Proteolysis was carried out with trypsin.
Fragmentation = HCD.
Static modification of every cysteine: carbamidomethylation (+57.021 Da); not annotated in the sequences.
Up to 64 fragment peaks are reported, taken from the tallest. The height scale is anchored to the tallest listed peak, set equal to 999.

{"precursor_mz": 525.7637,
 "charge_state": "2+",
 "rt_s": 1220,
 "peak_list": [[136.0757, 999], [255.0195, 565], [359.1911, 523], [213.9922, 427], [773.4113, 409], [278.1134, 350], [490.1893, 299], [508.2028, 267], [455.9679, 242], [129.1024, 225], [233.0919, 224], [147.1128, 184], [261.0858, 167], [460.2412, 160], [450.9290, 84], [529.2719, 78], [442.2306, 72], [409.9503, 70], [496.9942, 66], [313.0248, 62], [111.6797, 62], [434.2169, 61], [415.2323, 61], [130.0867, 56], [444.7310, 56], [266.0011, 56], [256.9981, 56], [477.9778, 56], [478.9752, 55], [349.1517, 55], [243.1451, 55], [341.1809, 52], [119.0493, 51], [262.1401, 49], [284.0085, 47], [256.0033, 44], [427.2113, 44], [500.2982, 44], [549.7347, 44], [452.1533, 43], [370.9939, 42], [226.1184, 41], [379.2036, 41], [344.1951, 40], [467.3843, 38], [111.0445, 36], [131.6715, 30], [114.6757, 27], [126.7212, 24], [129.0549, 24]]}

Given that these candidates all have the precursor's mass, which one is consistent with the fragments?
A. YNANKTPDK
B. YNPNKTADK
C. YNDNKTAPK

A, peptide YNANKTPDK. How many b and y ions match? 7 for A, 5 for B and 3 for C.

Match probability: 99%
Labelled peaks:
mz,ion
147.1128,y1
262.1401,y2
359.1911,y3
460.2412,y4
773.4113,y7
278.1134,b2
349.1517,b3
129.1024,y1-18
130.0867,y1-17
341.1809,y3-18
442.2306,y4-18
261.0858,b2-17
243.1451,int. NK
344.1951,int. NKT
415.2323,int. ANKT
136.0757,Y immonium